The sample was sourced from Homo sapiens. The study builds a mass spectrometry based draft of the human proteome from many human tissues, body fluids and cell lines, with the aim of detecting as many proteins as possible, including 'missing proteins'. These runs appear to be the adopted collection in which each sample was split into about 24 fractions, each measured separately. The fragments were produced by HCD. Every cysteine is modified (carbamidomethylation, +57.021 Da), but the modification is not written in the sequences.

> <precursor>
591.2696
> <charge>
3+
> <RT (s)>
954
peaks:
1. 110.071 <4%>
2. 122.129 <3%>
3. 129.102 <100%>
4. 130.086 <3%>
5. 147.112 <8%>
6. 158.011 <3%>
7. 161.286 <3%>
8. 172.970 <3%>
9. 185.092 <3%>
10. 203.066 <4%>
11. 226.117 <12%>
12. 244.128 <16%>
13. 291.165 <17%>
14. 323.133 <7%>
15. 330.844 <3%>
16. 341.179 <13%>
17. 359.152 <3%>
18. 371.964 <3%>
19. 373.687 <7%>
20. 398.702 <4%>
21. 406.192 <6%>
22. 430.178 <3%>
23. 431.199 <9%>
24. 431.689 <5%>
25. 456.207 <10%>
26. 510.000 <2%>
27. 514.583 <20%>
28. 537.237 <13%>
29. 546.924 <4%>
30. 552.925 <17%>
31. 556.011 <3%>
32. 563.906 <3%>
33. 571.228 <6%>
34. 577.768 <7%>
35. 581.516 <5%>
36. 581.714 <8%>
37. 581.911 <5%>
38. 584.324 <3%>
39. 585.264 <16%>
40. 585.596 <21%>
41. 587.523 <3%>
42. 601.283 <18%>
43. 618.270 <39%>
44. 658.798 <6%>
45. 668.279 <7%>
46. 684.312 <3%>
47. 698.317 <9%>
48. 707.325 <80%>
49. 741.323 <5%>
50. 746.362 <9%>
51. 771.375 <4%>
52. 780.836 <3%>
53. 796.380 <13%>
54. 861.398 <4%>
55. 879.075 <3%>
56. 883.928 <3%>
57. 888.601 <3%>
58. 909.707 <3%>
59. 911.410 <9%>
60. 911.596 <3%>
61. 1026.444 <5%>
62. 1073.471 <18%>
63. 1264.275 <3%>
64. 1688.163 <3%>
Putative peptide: DDKPDKPDDKPDDSGK
ID confidence: 99%
Lower-ranked matches: none
Modifications: none; Elemental formula: C72H114N20O32; Protein match: Uncharacterized protein C5orf46 (C5orf46, Q6UWT4); Organism: Homo sapiens; Precursor neutral mass: 1770.787 Da; Residues the ladder does not order: P11-D12, S14-G15
Peak labels:
y_1-H2O 129.102
y_1-NH3 130.086
y_1 147.112
a_2 203.066
internal DK 244.128
y_3 291.165
internal DKP 341.179
b_3 359.152
y_7++ 373.687
b_7++ 398.702
y_4 406.192
y_8++ 431.199
b_4 456.207
y_14+++ 514.583
y_10++ 537.237
y_15+++ 552.925
b_5 571.228
b_10++ 577.768
prec-H2O+++ 585.264
prec-NH3+++ 585.596
y_11++ 601.283
y_6 618.270
y_12++ 658.798
y_13-H2O++ 698.317
y_13++ 707.325
b_13++ 741.323
y_7 746.362
y_14++ 771.375
b_7 796.380
y_8 861.398
b_8 911.410
b_9 1026.444
y_10 1073.471